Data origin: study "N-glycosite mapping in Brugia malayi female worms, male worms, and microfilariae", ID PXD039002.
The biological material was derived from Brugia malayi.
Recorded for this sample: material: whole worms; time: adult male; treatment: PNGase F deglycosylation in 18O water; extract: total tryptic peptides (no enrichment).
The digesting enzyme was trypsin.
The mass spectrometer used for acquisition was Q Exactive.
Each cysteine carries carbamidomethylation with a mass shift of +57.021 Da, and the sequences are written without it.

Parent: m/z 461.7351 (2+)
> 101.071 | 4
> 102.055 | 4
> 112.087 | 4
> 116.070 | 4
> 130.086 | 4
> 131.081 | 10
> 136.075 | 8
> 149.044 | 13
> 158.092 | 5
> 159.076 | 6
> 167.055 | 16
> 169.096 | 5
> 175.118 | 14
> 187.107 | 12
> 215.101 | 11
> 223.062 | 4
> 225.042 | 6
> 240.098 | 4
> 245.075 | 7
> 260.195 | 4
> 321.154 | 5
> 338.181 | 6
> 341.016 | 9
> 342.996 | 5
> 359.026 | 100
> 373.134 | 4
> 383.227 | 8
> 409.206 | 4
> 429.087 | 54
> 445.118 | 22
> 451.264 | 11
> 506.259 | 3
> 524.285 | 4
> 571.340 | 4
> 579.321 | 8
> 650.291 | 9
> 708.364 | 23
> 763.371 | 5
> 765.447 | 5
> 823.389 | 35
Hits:
  VDEQLYR (confidence 99%)
Matched intensity: 33%
Cleavages seen: 6 of 6
Neutral mass: 921.456 Da
Order not fixed by the main ion series: none
Assignments:
  101.07 Q immonium
  102.06 E immonium
  112.09 R-NH3 immonium
  136.08 Y immonium
  158.09 y1-NH3
  175.12 y1
  187.11 a2
  215.10 b2
  321.15 y2-NH3
  338.18 y2
  373.13 int DEQ
  451.26 y3
  579.32 y4
  708.36 y5
  823.39 y6